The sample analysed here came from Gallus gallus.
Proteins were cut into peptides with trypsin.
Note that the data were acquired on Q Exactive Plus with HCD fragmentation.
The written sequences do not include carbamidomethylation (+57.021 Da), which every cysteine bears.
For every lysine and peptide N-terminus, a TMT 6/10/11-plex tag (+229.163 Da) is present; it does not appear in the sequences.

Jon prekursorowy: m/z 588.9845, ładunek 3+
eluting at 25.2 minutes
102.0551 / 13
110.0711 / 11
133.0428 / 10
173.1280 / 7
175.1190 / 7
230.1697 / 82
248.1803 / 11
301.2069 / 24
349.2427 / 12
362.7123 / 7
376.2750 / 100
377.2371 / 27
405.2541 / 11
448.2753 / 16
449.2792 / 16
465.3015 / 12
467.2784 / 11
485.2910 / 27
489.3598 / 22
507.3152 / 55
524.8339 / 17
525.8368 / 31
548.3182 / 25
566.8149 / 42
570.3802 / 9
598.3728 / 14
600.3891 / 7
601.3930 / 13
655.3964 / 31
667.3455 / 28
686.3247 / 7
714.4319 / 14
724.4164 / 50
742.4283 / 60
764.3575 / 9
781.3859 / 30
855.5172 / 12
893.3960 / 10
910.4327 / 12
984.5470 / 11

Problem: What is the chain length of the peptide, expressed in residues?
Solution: The peptide is 12 residues long.

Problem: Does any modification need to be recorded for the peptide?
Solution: The answer is no.

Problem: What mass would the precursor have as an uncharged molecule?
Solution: Neutral mass: 1763.932 Da; formula: (m/z − 1.00728) × 3.

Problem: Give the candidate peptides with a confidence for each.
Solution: APSLGSLENCMK
Chance of being right: 99%

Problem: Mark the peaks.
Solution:
102.0551	Imm-E
133.0428	Imm-C(cam)
230.1697	tag ion
301.2069	b1
376.2750	y1
467.2784	b3-H2O
485.2910	b3
507.3152	y2
570.3802	a4
598.3728	b4
655.3964	b5
667.3455	y3
714.4319	a6
724.4164	b6-H2O
742.4283	b6
764.3575	y4-NH3
781.3859	y4
855.5172	b7
893.3960	y5-NH3
910.4327	y5
984.5470	b8

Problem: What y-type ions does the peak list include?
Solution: y1, y2, y3, y4 and y5.